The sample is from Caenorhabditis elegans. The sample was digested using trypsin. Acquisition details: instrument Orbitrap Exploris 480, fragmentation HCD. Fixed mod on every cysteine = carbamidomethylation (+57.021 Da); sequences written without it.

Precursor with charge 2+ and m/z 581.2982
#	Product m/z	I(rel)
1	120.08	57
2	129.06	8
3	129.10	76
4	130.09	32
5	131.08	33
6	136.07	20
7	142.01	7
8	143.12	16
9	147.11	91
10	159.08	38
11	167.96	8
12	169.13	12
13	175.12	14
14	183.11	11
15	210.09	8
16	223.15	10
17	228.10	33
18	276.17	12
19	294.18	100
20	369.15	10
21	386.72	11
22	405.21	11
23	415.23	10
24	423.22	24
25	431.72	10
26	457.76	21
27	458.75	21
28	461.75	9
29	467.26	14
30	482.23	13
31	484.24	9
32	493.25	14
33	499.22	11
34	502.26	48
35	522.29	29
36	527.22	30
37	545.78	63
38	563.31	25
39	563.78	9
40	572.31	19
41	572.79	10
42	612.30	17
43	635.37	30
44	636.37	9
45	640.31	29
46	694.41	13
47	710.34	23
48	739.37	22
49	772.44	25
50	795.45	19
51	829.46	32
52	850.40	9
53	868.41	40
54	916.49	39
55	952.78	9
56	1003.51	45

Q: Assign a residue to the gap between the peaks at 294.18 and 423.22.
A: Subtraction gives 129.04, which matches the residue mass of glutamate (E) (129.04).

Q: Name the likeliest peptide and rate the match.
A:
1. ASSSGHIVEFK [very high, 99%]

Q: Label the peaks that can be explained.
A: y2 at 294.18 | y1 at 147.11 | y1-H2O at 129.10 | y10++ at 545.78 | imm. F at 120.08 | y9++ at 502.26 | y9 at 1003.51 | b9 at 868.41 | y8 at 916.49 | b2 at 159.08 | a2 at 131.08 | b3-H2O at 228.10 | y1-NH3 at 130.09 | y7 at 829.46 | y5 at 635.37 | b6 at 527.22 | b7 at 640.31 | y4 at 522.29 | y6 at 772.44 | y3 at 423.22 | b8 at 739.37 | y8++ at 458.75 | a7 at 612.30 | y9-H2O++ at 493.25 | y2-H2O at 276.17 | y6++ at 386.72 | y3-H2O at 405.21 | y7++ at 415.23 | internal SSGH at 369.15 | parent-NH3++ at 572.79 | b9-H2O at 850.40

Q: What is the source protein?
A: Proteasomal ubiquitin receptor ADRM1 homolog (rpn-13, Q09289), residues 12 to 22.

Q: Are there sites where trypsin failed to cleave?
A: There are none.

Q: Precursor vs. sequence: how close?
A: m/z (calc) = 581.2986; error = -0.6 ppm.